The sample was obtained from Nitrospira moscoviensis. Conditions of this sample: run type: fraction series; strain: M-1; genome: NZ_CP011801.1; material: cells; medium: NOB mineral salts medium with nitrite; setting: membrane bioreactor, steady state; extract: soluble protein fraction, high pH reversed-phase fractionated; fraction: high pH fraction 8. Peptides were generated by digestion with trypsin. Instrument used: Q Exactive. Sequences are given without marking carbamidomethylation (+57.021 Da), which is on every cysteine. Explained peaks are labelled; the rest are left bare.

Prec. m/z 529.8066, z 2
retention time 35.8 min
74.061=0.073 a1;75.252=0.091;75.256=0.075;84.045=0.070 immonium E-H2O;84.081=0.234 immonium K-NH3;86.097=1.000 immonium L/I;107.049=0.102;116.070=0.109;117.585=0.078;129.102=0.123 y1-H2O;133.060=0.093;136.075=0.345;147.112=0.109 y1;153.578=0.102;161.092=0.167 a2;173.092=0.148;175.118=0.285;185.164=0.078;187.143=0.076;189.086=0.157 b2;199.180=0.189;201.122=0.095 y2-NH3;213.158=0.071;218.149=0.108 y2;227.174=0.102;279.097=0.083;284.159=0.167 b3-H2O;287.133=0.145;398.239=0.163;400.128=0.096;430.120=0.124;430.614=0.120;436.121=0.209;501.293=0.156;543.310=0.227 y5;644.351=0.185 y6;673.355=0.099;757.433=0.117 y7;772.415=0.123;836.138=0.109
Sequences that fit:
1) TSLITPEVAK (0.99)
Monoisotopic mass: 1057.6019 Da
Precursor mass error: -3.1 ppm
Share of listed intensity explained: 46%
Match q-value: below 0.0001
Taxon: Nitrospira moscoviensis
Residues whose order the peaks leave open: T1-S2, P6-V8